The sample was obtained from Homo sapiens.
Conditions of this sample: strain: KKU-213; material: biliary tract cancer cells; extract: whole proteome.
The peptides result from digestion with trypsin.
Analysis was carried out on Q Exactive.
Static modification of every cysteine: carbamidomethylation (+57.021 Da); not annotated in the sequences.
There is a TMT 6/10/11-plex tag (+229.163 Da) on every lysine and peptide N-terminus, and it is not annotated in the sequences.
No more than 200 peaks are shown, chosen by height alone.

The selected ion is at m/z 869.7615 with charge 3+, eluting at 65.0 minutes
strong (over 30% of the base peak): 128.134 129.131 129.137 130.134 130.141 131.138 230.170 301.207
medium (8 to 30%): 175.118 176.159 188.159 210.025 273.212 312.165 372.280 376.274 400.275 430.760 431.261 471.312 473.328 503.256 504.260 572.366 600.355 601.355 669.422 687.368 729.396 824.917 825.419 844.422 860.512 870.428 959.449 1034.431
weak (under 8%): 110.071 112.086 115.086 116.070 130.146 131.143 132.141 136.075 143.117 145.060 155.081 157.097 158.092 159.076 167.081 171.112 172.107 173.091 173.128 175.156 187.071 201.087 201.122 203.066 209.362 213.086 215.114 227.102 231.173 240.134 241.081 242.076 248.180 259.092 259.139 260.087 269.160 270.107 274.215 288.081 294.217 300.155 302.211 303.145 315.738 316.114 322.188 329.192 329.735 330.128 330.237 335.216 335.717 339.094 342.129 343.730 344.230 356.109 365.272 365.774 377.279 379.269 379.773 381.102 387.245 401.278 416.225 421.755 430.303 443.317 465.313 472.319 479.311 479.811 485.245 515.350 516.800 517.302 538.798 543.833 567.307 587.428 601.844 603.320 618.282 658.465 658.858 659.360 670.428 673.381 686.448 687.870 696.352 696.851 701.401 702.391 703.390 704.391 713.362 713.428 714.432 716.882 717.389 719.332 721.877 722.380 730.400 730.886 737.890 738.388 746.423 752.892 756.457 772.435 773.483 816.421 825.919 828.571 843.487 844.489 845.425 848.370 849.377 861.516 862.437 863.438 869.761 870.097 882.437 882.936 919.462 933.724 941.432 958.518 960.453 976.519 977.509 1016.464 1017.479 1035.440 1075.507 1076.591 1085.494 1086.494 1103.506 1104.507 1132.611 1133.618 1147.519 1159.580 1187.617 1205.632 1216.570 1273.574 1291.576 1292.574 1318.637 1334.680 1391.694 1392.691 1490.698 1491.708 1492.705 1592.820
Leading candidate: AVAEEDN[Deamidated]GSIGEETDSSPGRK
Reliability: high, 99%
Lower-ranked matches: -
Molecular formula: C101[13C]8H177N27[15N]2O44
Calculated monoisotopic mass: 2606.2713 Da
Mass error: -3.3 ppm
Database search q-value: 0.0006
Protein's organism: Homo sapiens
Measured neutral mass: 2606.263 Da
Interpreted peaks: reporter ion = 129.137 | reporter ion = 130.141 | whole tag = 230.170 | reporter ion = 130.134 | reporter ion = 131.138 | reporter ion = 128.134 | reporter ion = 129.131 | b1 = 301.207 | b2 = 400.275 | y6^2 = 430.760 | a1 = 273.212 | b4 = 600.355 | b6 = 844.422 | b3 = 471.312 | y4-17 = 669.422 | y6 = 860.512 | y1 = 376.274 | y14^2 = 824.917 | b7 = 959.449 | a2 = 372.280 | b5 = 729.396 | y14^2 isotope = 825.419 | y6^2 isotope = 431.261 | y3-17 = 572.366 | b4 isotope = 601.355 | y4 = 686.448 | b6 isotope = 845.425 | b8 = 1016.464 | b9 = 1103.506 | y11 = 1391.694 | b7 isotope = 960.453 | whole tag isotope = 231.173 | y6-17 = 843.487 | internal SI-28 = 173.128 | y15^2 isotope = 882.936 | internal VA = 171.112 | b9-18 = 1085.494 | internal GE = 187.071 | b5 isotope = 730.400 | y11 isotope = 1392.691 | b3 isotope = 472.319 | y4-17 isotope = 670.428 | internal EE-18 = 241.081 | a9 = 1075.507 | b1 isotope = 302.211 | y5^2 = 387.245 | precursor^3 = 869.761 | internal AE = 201.087 | y4-17^2 = 335.216 | y5-17 = 756.457 | internal GS = 145.060 | y8^2 = 538.798 | b9 isotope = 1104.507 | y8 = 1076.591 | y6 isotope = 861.516 | y9^2 = 603.320 | reporter ion = 130.146 | a5 = 701.401 | internal N[Deamidated]GS = 260.087 | y15^2 = 882.437 | internal PG = 155.081 | b2 isotope = 401.278 | imm(R-17) = 112.086 | y9 = 1205.632 | reporter ion = 131.143 | internal VAE = 300.155 | a3 = 443.317 | b9-18 isotope = 1086.494 | y12^2 = 752.892 | y5 = 773.483 | y14^2 2nd isotope = 825.919 | internal AE-28 = 173.091 | internal EE = 259.092 | y4^2 = 343.730 | y1 isotope = 377.279 | reporter ion isotope = 132.141 | precursor^3 isotope = 870.097 | internal GE-28 = 159.076 | y6-17 isotope = 844.489 | internal DN[Deamidated]G = 288.081 | y7-17 = 958.518 | y10 = 1334.680 | y4-17^2 isotope = 335.717 | y9-18 = 1187.617 | internal VA-28 = 143.117 | y6-18^2 = 421.755 | internal AEE = 330.128 | internal DS = 203.066 | internal GEE = 316.114 | y2-17 = 515.350 | y11^2 = 696.352 | internal SI = 201.122 | a1 isotope = 274.215 | b7-18 = 941.432 | y4^2 isotope = 344.230 | internal N[Deamidated]GS-18 = 242.076